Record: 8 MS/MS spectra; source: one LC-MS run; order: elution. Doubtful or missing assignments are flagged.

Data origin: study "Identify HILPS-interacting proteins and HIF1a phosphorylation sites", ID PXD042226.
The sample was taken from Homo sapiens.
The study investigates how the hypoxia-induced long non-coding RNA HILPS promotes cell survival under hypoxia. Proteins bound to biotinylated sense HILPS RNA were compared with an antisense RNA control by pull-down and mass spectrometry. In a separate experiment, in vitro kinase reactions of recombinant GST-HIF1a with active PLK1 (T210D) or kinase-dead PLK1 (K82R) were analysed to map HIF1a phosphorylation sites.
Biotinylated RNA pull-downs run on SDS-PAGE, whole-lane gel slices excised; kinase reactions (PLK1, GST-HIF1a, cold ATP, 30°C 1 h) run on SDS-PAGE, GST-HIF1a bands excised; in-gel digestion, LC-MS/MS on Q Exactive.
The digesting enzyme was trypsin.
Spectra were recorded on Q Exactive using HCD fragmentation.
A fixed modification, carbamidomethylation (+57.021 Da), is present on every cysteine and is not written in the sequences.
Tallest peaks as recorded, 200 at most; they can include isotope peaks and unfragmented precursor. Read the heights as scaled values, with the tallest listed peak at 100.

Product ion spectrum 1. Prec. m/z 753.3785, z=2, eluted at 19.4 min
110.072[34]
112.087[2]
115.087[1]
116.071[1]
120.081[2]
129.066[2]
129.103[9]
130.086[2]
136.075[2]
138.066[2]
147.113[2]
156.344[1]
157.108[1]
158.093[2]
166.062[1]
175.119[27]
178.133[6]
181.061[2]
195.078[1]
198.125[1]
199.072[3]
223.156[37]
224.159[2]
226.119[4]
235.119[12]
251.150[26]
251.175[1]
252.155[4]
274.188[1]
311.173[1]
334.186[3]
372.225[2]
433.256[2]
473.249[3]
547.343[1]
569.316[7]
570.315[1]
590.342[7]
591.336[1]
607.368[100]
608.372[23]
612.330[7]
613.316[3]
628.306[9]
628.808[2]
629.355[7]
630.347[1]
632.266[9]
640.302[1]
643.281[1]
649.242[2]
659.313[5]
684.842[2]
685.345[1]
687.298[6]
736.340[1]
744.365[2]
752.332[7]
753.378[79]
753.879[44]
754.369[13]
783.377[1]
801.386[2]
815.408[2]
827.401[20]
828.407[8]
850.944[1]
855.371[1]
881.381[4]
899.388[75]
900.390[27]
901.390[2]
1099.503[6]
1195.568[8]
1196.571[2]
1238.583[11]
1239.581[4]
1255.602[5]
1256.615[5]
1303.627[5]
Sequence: HLPSTEPDPHVVR + a sodium ion in place of a proton (+21.982 Da) (site open) (0.90)
Annotation: 607.368 is y5+, 753.378 is precursor++, 899.388 is b8+, 753.879 is precursor++ M+1, 223.156 is a2+, 110.072 is imm H, 900.390 is b8+ M+1, 175.119 is y1+, 251.150 is b2+, 608.372 is y5+ M+1, 235.119 is internal PH, 1238.583 is y11-NH3+, 628.306 is y11++, 590.342 is y5-NH3+, 1255.602 is y11+, 1256.615 is y11+ M+1, 881.381 is b8-H2O+, 1239.581 is y11-NH3+ M+1, 252.155 is b2+ M+1, 334.186 is internal PHV, 112.087 is imm R-NH3, 433.256 is internal PHVV, 684.842 is y12++, 628.808 is y11++ M+1, 158.093 is y1-NH3+, 224.159 is a2+ M+1, 901.390 is b8+ M+2, 649.242 is internal PSTEPD[+21.9819], 157.108 is y1-H2O+, 274.188 is y2+, 685.345 is y12++ M+1

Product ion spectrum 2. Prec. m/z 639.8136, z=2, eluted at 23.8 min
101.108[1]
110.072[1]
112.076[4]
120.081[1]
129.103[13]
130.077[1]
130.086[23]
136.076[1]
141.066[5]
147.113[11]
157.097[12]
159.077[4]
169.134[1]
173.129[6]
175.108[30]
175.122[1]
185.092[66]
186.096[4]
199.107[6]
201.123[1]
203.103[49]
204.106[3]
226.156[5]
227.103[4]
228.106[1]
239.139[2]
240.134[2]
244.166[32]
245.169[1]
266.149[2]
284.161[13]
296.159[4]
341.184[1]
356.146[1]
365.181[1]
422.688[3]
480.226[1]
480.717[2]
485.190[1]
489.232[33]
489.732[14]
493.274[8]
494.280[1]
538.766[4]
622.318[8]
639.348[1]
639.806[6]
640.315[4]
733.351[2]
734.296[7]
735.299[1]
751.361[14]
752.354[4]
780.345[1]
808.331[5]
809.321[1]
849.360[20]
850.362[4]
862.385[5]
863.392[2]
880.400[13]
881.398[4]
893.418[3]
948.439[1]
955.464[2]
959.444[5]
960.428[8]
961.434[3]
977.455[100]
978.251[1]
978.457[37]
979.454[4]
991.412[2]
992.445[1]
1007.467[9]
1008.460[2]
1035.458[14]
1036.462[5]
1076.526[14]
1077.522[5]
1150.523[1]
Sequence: TTVPEEELNPK, carrying a sodium ion in place of a proton (+21.982 Da) at an undetermined site (0.90)
Annotation: 977.455 is y8+, 185.092 is b2-H2O+, 203.103 is b2+, 978.457 is y8+ M+1, 489.232 is y8++, 244.166 is y2+, 175.108 is a2+, 130.086 is y1-NH3+, 489.732 is y8++ M+1, 1076.526 is y9+, 1035.458 is b9+, 751.361 is y6+, 284.161 is b3-H2O+, 129.103 is y1-H2O+, 880.400 is y7+, 147.113 is y1+, 1007.467 is a9+, 622.318 is y5+, 960.428 is y8-NH3+, 734.296 is internal PEEE[+21.9819]LN, 173.129 is internal TV-CO, 199.107 is internal PE-CO, 1077.522 is y9+ M+1, 226.156 is y2-H2O+, 862.385 is y7-H2O+, 959.444 is y8-H2O+, 1036.462 is b9+ M+1, 808.331 is b7+, 227.103 is internal PE, 979.454 is y8+ M+2, 186.096 is b2-H2O+ M+1, 881.398 is y7+ M+1, 538.766 is y9++, 961.434 is y8-NH3+ M+1, 204.106 is b2+ M+1, 480.717 is y8-NH3++, 863.392 is y7-H2O+ M+1, 733.351 is y6-H2O+, 341.184 is y3-NH3+, 245.169 is y2+ M+1, 480.226 is y8-H2O++, 735.299 is internal PEEE[+21.9819]LN M+1, 780.345 is a7+, 101.108 is imm K, 356.146 is internal PEE, 228.106 is internal PE M+1, 201.123 is internal TV

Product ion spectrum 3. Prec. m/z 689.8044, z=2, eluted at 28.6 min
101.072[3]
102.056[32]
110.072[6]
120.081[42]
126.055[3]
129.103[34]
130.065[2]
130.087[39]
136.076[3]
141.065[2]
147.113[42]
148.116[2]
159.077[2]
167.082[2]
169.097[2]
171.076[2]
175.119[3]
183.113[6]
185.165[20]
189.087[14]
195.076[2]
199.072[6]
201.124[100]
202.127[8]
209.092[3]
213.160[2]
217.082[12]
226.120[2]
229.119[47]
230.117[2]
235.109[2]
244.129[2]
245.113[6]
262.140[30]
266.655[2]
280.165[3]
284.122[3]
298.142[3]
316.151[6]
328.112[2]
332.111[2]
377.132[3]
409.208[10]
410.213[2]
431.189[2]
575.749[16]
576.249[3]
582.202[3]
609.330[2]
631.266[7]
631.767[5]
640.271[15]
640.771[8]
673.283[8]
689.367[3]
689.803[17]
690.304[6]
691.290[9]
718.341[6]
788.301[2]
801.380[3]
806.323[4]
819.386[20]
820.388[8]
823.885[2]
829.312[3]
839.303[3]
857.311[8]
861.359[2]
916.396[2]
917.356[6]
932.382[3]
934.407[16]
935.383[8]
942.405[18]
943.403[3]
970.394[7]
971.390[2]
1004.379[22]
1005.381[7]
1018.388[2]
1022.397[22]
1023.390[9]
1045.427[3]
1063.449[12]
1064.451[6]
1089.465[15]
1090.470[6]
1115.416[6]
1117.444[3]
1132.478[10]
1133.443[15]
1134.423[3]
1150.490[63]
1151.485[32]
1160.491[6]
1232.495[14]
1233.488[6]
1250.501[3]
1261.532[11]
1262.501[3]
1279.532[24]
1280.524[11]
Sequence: VESEDTSSLFDK plus a sodium ion in place of a proton (+21.982 Da), site not determined (0.90)
Annotation: 201.124 is a2+, 1150.490 is y10+, 229.119 is b2+, 120.081 is imm F, 147.113 is y1+, 130.087 is y1-NH3+, 129.103 is y1-H2O+, 1151.485 is y10+ M+1, 102.056 is imm E, 262.140 is y2+, 1279.532 is y11+, 942.405 is a9+, 689.803 is precursor++, 934.407 is y8+, 575.749 is y10++, 640.271 is y11++, 1232.495 is b11+, 189.087 is internal TS, 1063.449 is y9+, 217.082 is internal ES, 1261.532 is y11-H2O+, 1132.478 is y10-H2O+, 409.208 is y3+, 202.127 is a2+ M+1, 640.771 is y11++ M+1, 857.311 is b8+, 631.266 is y11-H2O++, 970.394 is b9+, 1064.451 is y9+ M+1, 316.151 is b3+, 199.072 is internal ES-H2O, 690.304 is precursor++ M+1, 1233.488 is b11+ M+1, 245.113 is y2-NH3+, 631.767 is y11-H2O++ M+1, 582.202 is b5+, 576.249 is y10++ M+1, 943.403 is a9+ M+1, 839.303 is b8-H2O+, 1262.501 is y11-NH3+, 298.142 is b3-H2O+, 916.396 is y8-H2O+, 148.116 is y1+ M+1, 971.390 is b9+ M+1, 171.076 is internal TS-H2O, 410.213 is y3+ M+1, 609.330 is y5+, 244.129 is y2-H2O+

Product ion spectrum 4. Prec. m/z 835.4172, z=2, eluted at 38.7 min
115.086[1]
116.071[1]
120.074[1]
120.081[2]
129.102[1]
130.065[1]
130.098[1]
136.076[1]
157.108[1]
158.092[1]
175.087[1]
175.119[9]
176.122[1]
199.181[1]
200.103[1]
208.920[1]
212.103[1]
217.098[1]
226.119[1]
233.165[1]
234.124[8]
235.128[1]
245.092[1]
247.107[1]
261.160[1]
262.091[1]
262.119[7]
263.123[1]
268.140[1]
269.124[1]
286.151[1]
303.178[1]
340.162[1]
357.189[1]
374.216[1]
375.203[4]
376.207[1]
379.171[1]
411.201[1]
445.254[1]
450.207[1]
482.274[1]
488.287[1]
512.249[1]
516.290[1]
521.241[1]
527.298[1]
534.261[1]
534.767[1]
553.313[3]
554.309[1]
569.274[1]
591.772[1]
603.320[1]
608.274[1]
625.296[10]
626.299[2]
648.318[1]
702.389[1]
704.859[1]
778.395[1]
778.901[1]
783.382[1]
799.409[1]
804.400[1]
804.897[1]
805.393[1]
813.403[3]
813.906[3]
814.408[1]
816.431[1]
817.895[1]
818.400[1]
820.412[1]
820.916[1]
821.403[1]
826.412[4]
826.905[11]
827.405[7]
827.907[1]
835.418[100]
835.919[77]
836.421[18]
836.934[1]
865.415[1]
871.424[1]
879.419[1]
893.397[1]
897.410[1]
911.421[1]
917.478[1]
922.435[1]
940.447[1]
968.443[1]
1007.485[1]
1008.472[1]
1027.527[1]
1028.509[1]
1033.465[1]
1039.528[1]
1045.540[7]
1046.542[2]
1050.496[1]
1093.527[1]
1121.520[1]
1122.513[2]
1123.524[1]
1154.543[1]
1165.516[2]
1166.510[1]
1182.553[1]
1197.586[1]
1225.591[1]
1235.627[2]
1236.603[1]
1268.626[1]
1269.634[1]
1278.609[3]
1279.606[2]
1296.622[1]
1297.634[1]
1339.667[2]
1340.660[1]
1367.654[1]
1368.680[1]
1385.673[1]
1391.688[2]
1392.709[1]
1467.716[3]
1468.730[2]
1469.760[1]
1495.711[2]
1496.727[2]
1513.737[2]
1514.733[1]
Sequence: NFILDQTNVSAAAQR and a sodium ion in place of a proton (+21.982 Da), position not fixed by the fragments (0.90)
Annotation: 835.418 is precursor++, 835.919 is precursor++ M+1, 836.421 is precursor++ M+2, 826.905 is precursor-NH3++, 625.296 is b5+, 175.119 is y1+, 234.124 is a2+, 827.405 is precursor-NH3++ M+1, 262.119 is b2+, 1045.540 is y10+, 826.412 is precursor-H2O++, 375.203 is b3+, 1467.716 is a14+, 1278.609 is b12-H2O+, 626.299 is b5+ M+1, 1046.542 is y10+ M+1, 1468.730 is a14+ M+1, 120.081 is imm F, 1279.606 is b12-H2O+ M+1, 1165.516 is y11-NH3+, 1339.667 is a13+, 1496.727 is b14+ M+1, 1391.688 is y13-NH3+, 1495.711 is b14+, 827.907 is precursor-NH3++ M+2, 1367.654 is b13+, 608.274 is b5-NH3+, 1166.510 is y11-NH3+ M+1, 286.151 is y2-NH3+, 1197.586 is a11+, 1340.660 is a13+ M+1, 1296.622 is b12+, 158.092 is y1-NH3+, 603.320 is y6+, 1050.496 is b9-NH3+, 968.443 is b8+, 357.189 is b3-H2O+, 702.389 is y7+, 799.409 is y8-NH3+, 778.395 is y14++, 1268.626 is a12+, 704.859 is y13++, 1028.509 is y10-NH3+, 1225.591 is b11+, 1269.634 is a12+ M+1, 1027.527 is y10-H2O+, 445.254 is y4+, 816.431 is y8+, 263.123 is b2+ M+1, 235.128 is a2+ M+1, 303.178 is y2+, 200.103 is internal AQ, 648.318 is y12++, 516.290 is y5+, 376.207 is b3+ M+1, 917.478 is y9+, 1297.634 is b12+ M+1, 374.216 is y3+, 1154.543 is b10+, 940.447 is a8+, 1182.553 is y11+, 245.092 is b2-NH3+, 778.901 is y14++ M+1, 176.122 is y1+ M+1, 591.772 is y11++, 233.165 is internal FI-CO, 488.287 is b4+, 157.108 is y1-H2O+, 261.160 is internal FI

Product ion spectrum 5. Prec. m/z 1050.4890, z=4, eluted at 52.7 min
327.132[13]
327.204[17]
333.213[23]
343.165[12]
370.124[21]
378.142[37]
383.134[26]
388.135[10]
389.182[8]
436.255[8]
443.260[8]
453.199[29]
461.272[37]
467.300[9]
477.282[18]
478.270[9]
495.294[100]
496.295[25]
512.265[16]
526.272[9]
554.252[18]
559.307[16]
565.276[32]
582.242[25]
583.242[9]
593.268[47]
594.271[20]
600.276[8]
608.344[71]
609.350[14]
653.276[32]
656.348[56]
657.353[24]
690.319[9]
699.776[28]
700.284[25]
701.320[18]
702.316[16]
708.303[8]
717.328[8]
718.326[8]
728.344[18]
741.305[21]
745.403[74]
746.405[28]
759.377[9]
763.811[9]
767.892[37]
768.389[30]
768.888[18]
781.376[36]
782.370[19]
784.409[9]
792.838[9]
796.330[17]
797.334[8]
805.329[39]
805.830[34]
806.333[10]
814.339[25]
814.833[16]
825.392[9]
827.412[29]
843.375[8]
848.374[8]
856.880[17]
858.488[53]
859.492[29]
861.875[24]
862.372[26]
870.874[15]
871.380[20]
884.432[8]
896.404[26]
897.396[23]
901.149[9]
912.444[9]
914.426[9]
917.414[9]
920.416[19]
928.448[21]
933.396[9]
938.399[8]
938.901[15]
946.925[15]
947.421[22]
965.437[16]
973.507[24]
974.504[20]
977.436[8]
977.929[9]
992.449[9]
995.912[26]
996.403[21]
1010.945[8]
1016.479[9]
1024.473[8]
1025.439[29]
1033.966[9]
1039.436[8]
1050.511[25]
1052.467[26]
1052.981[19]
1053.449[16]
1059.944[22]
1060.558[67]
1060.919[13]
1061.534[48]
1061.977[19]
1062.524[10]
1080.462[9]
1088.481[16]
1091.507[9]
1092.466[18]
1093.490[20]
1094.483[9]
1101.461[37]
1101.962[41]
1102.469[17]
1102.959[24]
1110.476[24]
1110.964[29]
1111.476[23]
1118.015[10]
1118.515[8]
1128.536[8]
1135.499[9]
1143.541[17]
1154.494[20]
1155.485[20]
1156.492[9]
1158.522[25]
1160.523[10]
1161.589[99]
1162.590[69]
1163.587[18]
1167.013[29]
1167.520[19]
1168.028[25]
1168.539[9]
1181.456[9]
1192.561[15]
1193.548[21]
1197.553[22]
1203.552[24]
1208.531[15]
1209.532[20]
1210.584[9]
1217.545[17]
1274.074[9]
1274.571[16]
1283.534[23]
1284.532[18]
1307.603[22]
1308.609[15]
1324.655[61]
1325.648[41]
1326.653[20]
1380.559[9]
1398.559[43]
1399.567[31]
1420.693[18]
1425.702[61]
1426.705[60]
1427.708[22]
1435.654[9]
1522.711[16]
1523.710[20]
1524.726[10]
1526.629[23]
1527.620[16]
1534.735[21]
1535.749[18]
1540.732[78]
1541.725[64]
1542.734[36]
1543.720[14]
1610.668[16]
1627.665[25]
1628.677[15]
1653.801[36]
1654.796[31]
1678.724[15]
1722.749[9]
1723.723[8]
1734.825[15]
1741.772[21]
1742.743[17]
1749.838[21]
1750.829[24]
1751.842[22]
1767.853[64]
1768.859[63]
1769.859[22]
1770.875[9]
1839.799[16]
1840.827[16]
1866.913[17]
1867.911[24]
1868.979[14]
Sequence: SKS[+79.9663]PLPPEEEAKDEEEDQTLVNLDTYTSDLHFQVSK (0.80) or S[+79.9663]KSPLPPEEEAKDEEEDQTLVNLDTYTSDLHFQVSK (0.15)
These differ only in where the modification sits.
Annotation (top candidate): 495.294 is b5-H3PO4+, 1161.589 is y10+, 1540.732 is y13+, 745.403 is y6+, 608.344 is y5+, 1162.590 is y10+ M+1, 1060.558 is y9+, 1541.725 is y13+ M+1, 1767.853 is y15+, 1768.859 is y15+ M+1, 1324.655 is y11+, 1425.702 is y12+, 1426.705 is y12+ M+1, 858.488 is y7+, 593.268 is b5+, 1325.648 is y11+ M+1, 1101.962 is b19-H2O++ M+1, 1101.461 is b19-H2O++, 378.142 is internal S[+79.9663]PL, 461.272 is y4+, 1653.801 is y14+, 1542.734 is y13+ M+2, 565.276 is a5+, 653.276 is internal PPEEEA, 1654.796 is y14+ M+1, 827.412 is y14++, 453.199 is internal PPEE, 859.492 is y7+ M+1, 1167.013 is b20++, 746.405 is y6+ M+1, 383.134 is b3+, 995.912 is b17++, 496.295 is b5-H3PO4+ M+1, 1168.028 is b20++ M+2, 582.242 is internal PPEEE, 973.507 is y8+, 1110.476 is b19++, 1750.829 is y15-H2O+ M+1, 1867.911 is y16+ M+1, 333.213 is y3+, 1427.708 is y12+ M+2, 1059.944 is b18++, 1751.842 is y15-H2O+ M+2, 1769.859 is y15+ M+2, 947.421 is b17-H3PO4++ M+1, 370.124 is internal EEE-H2O, 1749.838 is y15-H2O+, 1326.653 is y11+ M+2, 594.271 is b5+ M+1, 1523.710 is y13-NH3+, 974.504 is y8+ M+1, 1167.520 is b20++ M+1, 1163.587 is y10+ M+2, 327.204 is internal LVN, 1866.913 is y16+, 1102.469 is b19-H2O++ M+2, 1522.711 is y13-H2O+, 512.265 is internal HFQV, 938.901 is b16++ M+1, 946.925 is b17-H3PO4++, 609.350 is y5+ M+1, 388.135 is internal EEE, 1524.726 is y13-NH3+ M+1, 1118.015 is b20-H3PO4++, 1168.539 is b20++ M+3, 1770.875 is y15+ M+3, 583.242 is internal PPEEE M+1, 690.319 is b6+, 1118.515 is b20-H3PO4++ M+1, 938.399 is b16++, 443.260 is y4-H2O+, 1010.945 is b18-H3PO4++, 884.432 is y15++

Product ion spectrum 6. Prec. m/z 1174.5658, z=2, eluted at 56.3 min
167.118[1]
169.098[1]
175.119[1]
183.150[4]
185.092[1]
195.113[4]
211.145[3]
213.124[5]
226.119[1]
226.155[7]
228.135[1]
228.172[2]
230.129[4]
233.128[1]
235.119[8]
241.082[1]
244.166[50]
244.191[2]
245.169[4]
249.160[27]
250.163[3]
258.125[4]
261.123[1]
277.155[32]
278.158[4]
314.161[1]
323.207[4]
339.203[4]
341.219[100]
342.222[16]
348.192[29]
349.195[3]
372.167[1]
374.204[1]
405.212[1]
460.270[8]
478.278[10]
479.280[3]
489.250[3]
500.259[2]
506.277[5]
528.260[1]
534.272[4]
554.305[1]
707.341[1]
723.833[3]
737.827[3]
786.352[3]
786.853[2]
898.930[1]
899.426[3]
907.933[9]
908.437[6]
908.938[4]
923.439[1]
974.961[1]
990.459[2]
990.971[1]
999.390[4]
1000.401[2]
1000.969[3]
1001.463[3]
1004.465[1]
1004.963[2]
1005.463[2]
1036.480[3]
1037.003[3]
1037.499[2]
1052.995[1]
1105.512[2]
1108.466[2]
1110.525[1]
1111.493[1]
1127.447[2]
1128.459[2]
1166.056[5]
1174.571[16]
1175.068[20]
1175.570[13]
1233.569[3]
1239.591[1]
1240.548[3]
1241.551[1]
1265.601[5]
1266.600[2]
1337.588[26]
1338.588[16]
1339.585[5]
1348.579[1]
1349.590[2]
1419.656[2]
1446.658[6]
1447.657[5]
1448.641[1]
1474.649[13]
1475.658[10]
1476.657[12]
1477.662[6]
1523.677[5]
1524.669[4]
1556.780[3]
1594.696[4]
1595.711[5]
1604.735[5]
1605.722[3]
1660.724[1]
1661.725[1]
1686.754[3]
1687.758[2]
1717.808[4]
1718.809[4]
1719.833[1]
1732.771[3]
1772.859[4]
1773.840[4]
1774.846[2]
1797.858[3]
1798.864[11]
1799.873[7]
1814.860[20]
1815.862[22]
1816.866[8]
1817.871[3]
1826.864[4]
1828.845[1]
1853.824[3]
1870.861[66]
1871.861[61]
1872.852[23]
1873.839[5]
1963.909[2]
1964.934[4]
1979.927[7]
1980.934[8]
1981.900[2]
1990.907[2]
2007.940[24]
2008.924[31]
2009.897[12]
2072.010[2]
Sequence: YIAWPLQGWQATFGGGDHPPK with a sodium ion in place of a proton (+21.982 Da); the site is not settled (0.90)
Annotation: 341.219 is y3+, 1870.861 is b17+, 1871.861 is b17+ M+1, 244.166 is y2+, 277.155 is b2+, 348.192 is b3+, 249.160 is a2+, 2007.940 is b18+, 1872.852 is b17+ M+2, 1815.862 is y17+ M+1, 1175.068 is precursor++ M+1, 1814.860 is y17+, 1174.571 is precursor++, 342.222 is y3+ M+1, 1175.570 is precursor++ M+2, 1476.657 is y14+, 478.278 is y4+, 907.933 is y17++, 235.119 is internal HP, 1816.866 is y17+ M+2, 1980.934 is a18+ M+1, 460.270 is y4-H2O+, 1979.927 is a18+, 226.155 is y2-H2O+, 1477.662 is y14+ M+1, 908.437 is y17++ M+1, 506.277 is a4+, 1166.056 is precursor-NH3++, 1604.735 is y15+, 1717.808 is y16+, 278.158 is b2+ M+1, 245.169 is y2+ M+1, 258.125 is internal AW, 323.207 is y3-H2O+, 230.129 is internal AW-CO, 183.150 is internal PL-CO, 195.113 is internal PP, 908.938 is y17++ M+2, 534.272 is b4+, 1718.809 is y16+ M+1, 339.203 is internal PLQ, 250.163 is a2+ M+1, 1001.463 is y18++ M+1, 1233.569 is y12+, 1797.858 is y17-NH3+, 899.426 is y17-NH3++, 1000.969 is y18++, 1036.480 is y19++, 211.145 is internal PL, 349.195 is b3+ M+1, 1853.824 is b17-NH3+, 786.352 is y8+, 479.280 is y4+ M+1, 1817.871 is y17+ M+3, 1990.907 is b18-NH3+, 1419.656 is y13+, 1005.463 is b18++ M+2, 1004.963 is b18++ M+1, 1105.512 is y11+, 2072.010 is y19+, 1004.465 is b18++, 1052.995 is b19++, 898.930 is y17-H2O++, 372.167 is internal QGW, 167.118 is internal PP-CO

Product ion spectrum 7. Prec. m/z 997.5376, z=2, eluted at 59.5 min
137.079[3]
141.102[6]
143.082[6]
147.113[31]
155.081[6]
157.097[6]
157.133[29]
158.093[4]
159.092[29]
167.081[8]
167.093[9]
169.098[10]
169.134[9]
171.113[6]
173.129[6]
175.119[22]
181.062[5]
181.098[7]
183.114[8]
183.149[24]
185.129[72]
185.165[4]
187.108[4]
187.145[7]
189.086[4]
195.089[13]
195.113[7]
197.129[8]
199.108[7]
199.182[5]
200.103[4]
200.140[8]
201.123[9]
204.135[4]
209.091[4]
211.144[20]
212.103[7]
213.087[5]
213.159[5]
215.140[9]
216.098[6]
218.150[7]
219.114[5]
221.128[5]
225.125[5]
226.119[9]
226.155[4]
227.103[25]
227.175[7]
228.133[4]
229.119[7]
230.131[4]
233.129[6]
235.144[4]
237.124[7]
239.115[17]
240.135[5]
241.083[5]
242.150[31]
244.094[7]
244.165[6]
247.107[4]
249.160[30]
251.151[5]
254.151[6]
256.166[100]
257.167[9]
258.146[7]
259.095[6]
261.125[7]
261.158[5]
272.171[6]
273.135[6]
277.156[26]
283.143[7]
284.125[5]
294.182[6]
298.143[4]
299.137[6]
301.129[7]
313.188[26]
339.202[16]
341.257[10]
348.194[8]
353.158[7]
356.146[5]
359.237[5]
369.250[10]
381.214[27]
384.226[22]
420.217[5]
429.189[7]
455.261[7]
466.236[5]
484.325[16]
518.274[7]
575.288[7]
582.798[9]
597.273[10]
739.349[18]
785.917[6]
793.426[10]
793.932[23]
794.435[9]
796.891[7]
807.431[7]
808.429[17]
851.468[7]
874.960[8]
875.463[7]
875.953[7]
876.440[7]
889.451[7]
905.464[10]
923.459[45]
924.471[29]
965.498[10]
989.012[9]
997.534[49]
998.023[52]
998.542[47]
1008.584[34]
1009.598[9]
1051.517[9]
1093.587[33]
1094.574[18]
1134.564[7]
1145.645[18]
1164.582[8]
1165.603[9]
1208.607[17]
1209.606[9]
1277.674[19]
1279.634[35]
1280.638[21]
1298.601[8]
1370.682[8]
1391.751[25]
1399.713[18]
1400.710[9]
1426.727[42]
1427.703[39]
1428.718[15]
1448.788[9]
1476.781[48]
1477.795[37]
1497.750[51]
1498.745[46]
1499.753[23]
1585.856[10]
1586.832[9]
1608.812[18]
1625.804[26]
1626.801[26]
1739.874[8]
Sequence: IAALQAFADQLIAAGHYAK and a sodium ion in place of a proton (+21.982 Da), position not fixed by the fragments (0.90)
Annotation: 256.166 is b3+, 185.129 is b2+, 1497.750 is y14+, 997.534 is precursor++, 1476.781 is b15+, 1498.745 is y14+ M+1, 923.459 is b9+, 1426.727 is y13+, 1477.795 is b15+ M+1, 1279.634 is y12+, 147.113 is y1+, 157.133 is a2+, 381.214 is y3+, 313.188 is internal ALQ, 1625.804 is y15+, 1626.801 is y15+ M+1, 1499.753 is y14+ M+2, 384.226 is internal AALQ, 1280.638 is y12+ M+1, 1277.674 is b12+, 1208.607 is y11+, 341.257 is a4+, 369.250 is b4+, 905.464 is y17++, 1209.606 is y11+ M+1, 201.123 is y2-NH3+, 257.167 is b3+ M+1, 989.012 is precursor-NH3++, 1448.788 is a15+, 1051.517 is b10+, 1164.582 is b11+, 200.140 is y2-H2O+, 218.150 is y2+, 429.189 is internal AGHY, 518.274 is y4+, 575.288 is y5+, 807.431 is b16++, 200.103 is internal AAG

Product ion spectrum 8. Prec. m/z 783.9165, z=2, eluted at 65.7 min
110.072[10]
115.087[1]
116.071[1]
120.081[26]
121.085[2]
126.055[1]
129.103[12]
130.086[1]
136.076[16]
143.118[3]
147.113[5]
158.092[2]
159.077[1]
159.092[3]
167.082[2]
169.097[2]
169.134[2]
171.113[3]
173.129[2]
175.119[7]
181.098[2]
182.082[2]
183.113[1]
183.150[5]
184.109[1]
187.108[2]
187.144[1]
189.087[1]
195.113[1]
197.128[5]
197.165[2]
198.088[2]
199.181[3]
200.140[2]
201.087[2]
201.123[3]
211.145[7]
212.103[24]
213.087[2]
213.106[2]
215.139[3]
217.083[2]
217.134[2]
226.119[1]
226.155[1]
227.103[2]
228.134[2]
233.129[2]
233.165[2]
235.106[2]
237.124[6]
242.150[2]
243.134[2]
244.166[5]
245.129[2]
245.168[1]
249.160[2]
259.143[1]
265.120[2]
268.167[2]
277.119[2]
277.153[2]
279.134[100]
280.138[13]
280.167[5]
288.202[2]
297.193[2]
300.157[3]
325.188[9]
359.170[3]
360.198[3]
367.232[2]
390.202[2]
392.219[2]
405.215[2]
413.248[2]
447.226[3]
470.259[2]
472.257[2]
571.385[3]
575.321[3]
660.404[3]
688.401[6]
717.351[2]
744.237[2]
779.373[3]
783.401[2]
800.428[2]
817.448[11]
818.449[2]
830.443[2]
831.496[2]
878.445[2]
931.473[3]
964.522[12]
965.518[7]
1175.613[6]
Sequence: KFELGLEFPNLPY (0.99)
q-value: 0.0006
Annotation: 279.134 is y2+, 120.081 is imm F, 212.103 is internal PN, 136.076 is imm Y, 280.138 is y2+ M+1, 964.522 is b8+, 817.448 is b7+, 325.188 is internal PNL, 965.518 is b8+ M+1, 211.145 is internal LP, 688.401 is b6+, 1175.613 is b10+, 183.150 is internal LP-CO, 215.139 is internal EL-CO, 575.321 is b5+, 300.157 is internal ELG, 447.226 is internal FELG, 143.118 is internal LG-CO, 171.113 is internal LG, 359.170 is internal FPN, 472.257 is internal FPNL, 818.449 is b7+ M+1, 217.134 is internal FP-CO, 392.219 is y3+, 800.428 is b7-NH3+, 121.085 is imm F M+1, 182.082 is y1+, 390.202 is internal FEL, 245.129 is internal FP, 405.215 is b3+, 277.119 is internal FE, 228.134 is internal NL, 243.134 is internal EL, 213.106 is internal PN M+1, 200.140 is internal NL-CO, 259.143 is b2-NH3+, 184.109 is internal PN-CO